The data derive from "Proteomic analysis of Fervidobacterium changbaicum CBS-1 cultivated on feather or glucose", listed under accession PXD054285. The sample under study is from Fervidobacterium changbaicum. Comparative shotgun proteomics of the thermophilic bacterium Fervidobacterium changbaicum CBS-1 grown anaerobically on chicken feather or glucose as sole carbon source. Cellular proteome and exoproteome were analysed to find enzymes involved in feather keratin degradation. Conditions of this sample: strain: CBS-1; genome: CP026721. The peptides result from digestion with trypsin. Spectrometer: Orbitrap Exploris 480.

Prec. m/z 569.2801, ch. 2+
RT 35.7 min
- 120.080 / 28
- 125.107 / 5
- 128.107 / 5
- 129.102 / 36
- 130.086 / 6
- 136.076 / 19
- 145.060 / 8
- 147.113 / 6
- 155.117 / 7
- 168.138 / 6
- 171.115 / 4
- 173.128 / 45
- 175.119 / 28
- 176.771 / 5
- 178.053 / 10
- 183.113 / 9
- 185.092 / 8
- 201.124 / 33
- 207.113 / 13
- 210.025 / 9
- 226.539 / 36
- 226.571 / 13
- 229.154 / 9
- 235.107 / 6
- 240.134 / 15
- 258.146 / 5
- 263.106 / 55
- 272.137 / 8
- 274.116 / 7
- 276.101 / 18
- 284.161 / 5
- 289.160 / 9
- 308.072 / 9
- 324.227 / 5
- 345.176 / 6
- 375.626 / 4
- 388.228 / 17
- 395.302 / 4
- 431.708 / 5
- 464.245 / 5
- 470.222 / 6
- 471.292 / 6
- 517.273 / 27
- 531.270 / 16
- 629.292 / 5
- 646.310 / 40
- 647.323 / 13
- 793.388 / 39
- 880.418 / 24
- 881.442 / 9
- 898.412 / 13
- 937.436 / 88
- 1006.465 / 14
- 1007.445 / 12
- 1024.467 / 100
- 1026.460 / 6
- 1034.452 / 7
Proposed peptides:
- LSGSFEEVNR	99%
Formula: C48H76N14O18
Monoisotopic mass: 1136.5462 Da
Intensity explained: 61%
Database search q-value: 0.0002
From protein: Maltose/maltodextrin transport system permease protein (CBS1_02380, A0ABX5QQJ9)
Location: 559-568
Organism: Fervidobacterium changbaicum
Measured neutral mass: 1136.546 Da
Order not fixed by the main ion series: none
Peak labels:
1024.467: y9
937.436: y8
173.128: a2
646.310: y5
793.388: y6
201.124: b2
120.080: immonium F
175.119: y1
517.273: y4
880.418: y7
388.228: y3
240.134: b3-H2O
1006.465: y9-H2O
207.113: int SF-CO
1007.445: y9-NH3
289.160: y2
183.113: b2-H2O
145.060: int SG
272.137: y2-NH3
345.176: b4
235.107: int SF
629.292: y5-NH3
431.708: y7-H2O 2+
258.146: b3